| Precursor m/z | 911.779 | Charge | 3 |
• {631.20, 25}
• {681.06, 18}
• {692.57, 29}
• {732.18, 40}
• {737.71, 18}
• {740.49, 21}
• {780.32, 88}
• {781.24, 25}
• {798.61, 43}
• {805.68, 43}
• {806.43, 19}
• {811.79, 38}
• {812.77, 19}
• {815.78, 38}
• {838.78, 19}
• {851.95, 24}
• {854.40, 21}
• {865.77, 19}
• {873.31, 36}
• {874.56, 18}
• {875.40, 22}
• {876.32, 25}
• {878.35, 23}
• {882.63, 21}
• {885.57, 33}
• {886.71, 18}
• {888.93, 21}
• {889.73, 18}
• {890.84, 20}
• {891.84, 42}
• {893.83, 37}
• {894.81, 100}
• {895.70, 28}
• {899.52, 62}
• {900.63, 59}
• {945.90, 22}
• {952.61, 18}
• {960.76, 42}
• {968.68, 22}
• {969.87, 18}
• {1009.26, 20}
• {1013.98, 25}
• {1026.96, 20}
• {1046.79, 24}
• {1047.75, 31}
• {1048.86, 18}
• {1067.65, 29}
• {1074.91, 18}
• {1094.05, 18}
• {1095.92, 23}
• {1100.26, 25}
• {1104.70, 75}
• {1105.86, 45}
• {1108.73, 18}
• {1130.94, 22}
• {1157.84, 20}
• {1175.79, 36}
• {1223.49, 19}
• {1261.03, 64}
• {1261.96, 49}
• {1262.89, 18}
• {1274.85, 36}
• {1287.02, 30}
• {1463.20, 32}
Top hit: AGLDTQLVFDIISNAAGSSW[+3.9949]M[+15.9949]FVDR, 0.35; or anything else, 0.65
Precursor neutral mass: 2732.315 Da
Peaks accounted for: 681.06 y12^2, 780.32 b15^2, 798.61 b8, 815.78 b16^2, 945.90 b9, 960.76 y7, 968.68 y17^2, 1047.75 y8, 1048.86 y8 13C, 1074.91 y19^2, 1104.70 y9, 1105.86 y9 13C, 1175.79 y10, 1287.02 b12

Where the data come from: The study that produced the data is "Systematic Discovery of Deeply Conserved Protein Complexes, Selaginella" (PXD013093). Sample origin: Selaginella moellendorffii. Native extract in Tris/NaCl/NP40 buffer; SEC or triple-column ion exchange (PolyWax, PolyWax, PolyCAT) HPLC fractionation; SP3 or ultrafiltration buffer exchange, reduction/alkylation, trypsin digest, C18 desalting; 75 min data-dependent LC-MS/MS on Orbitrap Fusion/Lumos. Conditions of this sample: run type: fraction series; material: green tissue; extract: native protein extract, size exclusion chromatography; fraction: SEC fraction 20. The peptides result from digestion with trypsin. Measurements were performed with Orbitrap Fusion Lumos as the instrument. Expect fragment mass errors of up to 0.5 m/z.